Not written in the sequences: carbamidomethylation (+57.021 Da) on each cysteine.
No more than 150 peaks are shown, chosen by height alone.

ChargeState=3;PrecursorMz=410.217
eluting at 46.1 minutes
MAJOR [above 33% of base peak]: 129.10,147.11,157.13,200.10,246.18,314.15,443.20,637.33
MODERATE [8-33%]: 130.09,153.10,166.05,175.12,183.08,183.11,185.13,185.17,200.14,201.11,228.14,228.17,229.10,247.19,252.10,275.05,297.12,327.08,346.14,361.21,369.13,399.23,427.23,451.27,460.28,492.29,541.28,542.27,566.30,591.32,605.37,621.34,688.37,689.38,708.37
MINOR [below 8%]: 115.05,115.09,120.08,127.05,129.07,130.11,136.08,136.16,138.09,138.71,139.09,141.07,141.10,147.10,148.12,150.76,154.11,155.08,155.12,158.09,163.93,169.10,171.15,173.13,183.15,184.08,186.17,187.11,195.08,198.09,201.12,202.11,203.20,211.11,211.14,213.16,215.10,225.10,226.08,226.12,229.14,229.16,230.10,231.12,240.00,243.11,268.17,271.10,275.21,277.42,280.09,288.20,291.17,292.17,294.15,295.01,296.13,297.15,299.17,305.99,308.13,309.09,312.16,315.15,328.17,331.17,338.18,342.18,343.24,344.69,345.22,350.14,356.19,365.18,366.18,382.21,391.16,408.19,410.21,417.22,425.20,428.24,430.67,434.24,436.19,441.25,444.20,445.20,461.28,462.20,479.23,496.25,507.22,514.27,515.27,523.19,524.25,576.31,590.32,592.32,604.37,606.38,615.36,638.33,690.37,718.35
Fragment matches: 129.10 y1-H2O, 130.09 y1-NH3, 130.11 y1-H2O+i, 147.11 y1, 148.12 y1+i, 183.08 b2-NH3, 184.08 b2-NH3+i, 200.10 b2, 201.11 b2+i, 202.11 b2+2i, 228.17 y2-H2O, 229.16 y2-NH3, 246.18 y2, 247.19 y2+i, 296.13 b3-H2O, 297.12 b3-NH3, 314.15 b3, 315.15 b3+i, 328.17 internal PMV, 342.18 internal NLN, 344.69 y6^2, 346.14 internal MVD, 356.19 internal QNL, 361.21 y3, 399.23 a4, 427.23 b4, 428.24 b4+i, 443.20 internal PMVD, 444.20 internal PMVD+i, 445.20 internal PMVD+2i, 460.28 y4, 461.28 y4+i, 524.25 b5-NH3, 541.28 b5, 542.27 internal PMVDV, 591.32 y5, 592.32 y5+i, 688.37 y6, 689.38 y6+i
Best hit: AQNLNPMVDVK
Probability correct: 0.99
Calculated monoisotopic mass: 1227.6282 Da
Share of listed intensity explained: 50%
Cleavages seen: 9 of 10
Precursor neutral mass: 1227.629 Da

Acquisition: Sample origin: Homo sapiens. Digestion protease: trypsin. Fragmentation type: HCD.